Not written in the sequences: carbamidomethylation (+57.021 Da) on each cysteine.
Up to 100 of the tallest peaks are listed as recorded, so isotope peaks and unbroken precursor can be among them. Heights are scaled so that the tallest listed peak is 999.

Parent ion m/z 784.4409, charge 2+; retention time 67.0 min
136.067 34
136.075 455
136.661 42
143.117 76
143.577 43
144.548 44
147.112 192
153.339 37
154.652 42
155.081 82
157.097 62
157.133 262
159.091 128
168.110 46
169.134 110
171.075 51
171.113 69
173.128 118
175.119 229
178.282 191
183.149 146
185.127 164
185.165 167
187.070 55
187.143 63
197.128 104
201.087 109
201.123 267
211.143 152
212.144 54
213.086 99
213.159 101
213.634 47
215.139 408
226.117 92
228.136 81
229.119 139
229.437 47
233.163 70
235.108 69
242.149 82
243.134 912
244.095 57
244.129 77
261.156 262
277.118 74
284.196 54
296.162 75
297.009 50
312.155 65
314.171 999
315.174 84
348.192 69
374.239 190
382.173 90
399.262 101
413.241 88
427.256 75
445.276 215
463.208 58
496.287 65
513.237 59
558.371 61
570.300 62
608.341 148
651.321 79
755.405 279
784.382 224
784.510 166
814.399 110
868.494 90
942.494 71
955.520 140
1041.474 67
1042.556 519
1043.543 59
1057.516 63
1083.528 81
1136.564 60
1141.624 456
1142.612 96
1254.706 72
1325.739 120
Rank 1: LEAIVSSIFYALNK
P(correct): 99%
Mods: none
Theoretical neutral mass: 1566.8657 Da
Neutral mass: 1566.867 Da
Order not fixed by the main ion series: L1-E2
Labelled peaks: y1 147.11 | y2 261.16 | y3 374.24 | y4 445.28 | y5 608.34 | y6 755.41 | y7 868.49 | y8 955.52 | y9 1042.56 | y10 1141.62 | y11 1254.71 | y12 1325.74 | b2 243.13 | b3 314.17 | b4 427.26 | y2-NH3 244.13 | b3-H2O 296.16 | a2 215.14 | a4 399.26 | int. AI-CO 157.13 | int. SI-CO 173.13 | int. AI 185.13 | int. IV-CO 185.17 | int. EA 201.09 | int. SI 201.12 | int. IV 213.16 | int. LN 228.14 | int. YA 235.11 | int. AIV 284.20 | int. SIF 348.19 | int. FYA 382.17 | int. EAIV 413.24 | Imm-Y 136.08 | b3 13C 315.17

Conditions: Sample conditions: organism: Dichocoenia stokesii; material: coral nubbin (tissue with skeleton). Protease for the digest: trypsin. What were the spectra measured on? Orbitrap Fusion Lumos.